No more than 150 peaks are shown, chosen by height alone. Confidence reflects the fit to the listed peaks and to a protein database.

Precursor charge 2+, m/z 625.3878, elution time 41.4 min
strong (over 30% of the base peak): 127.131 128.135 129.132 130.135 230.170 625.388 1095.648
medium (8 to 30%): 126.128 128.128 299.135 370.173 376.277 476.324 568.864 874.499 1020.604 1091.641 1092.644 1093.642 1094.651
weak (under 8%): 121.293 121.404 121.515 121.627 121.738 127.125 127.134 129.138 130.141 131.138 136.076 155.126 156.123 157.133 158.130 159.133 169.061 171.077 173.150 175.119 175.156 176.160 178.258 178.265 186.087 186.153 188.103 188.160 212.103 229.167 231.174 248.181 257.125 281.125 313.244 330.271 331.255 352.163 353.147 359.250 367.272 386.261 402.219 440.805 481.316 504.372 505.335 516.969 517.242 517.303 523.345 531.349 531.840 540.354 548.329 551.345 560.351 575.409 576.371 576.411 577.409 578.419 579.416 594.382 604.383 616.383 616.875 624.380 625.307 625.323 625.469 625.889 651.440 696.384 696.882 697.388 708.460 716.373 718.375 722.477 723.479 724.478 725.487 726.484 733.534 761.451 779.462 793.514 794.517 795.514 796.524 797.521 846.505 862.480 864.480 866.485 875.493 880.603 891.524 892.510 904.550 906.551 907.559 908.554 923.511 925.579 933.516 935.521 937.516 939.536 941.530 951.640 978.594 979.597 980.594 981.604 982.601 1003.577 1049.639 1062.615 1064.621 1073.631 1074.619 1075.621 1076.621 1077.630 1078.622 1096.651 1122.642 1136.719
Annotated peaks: tag reporter 126.128, tag reporter 127.125, tag reporter 127.131, tag reporter 127.134, tag reporter 128.128, tag reporter 128.135, tag reporter 129.132, tag reporter 129.138, tag reporter 130.135, tag reporter 130.141, tag reporter 131.138, b2 171.077, tag ion 230.170, tag ion M+1 231.174, int GQA 257.125, b3-18 281.125, b3 299.135, b4-18 352.163, b4-17 353.147, y1-17 359.250, b4 370.173, y1 376.277, y4^2 476.324, b5 517.242, y5-17^2 531.840, y5^2 540.354, y6-17^2 560.351, y6^2 568.864, int AFK[TMT6plex] 576.371, precursor-18^2 616.383, precursor-17^2 616.875, precursor^2 625.388, precursor^2 M+1 625.889, y2 733.534, a6 846.505, b6 874.499, y3 880.603, y4 951.640, y6 1136.719
Call: [Acetyl]-AGQAFK[TMT6plex]K[TMT6plex]
Match probability: 99%
Next best: nothing close
Formula: C52[13C]8H98N12[15N]2O14; Error: +1.2 ppm; Bonds covered: 6 of 6; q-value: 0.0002; Neutral mass: 1248.761 Da

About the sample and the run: Sampled organism(s): Cricetulus griseus. The sample: tmt channels: CHO-K1-IgG cells, CHL-YN-IgG cells, lung tissue (triplicates); fraction: 12. Digestion: trypsin. Fragmentation was carried out by HCD, with Orbitrap Fusion Lumos as the instrument.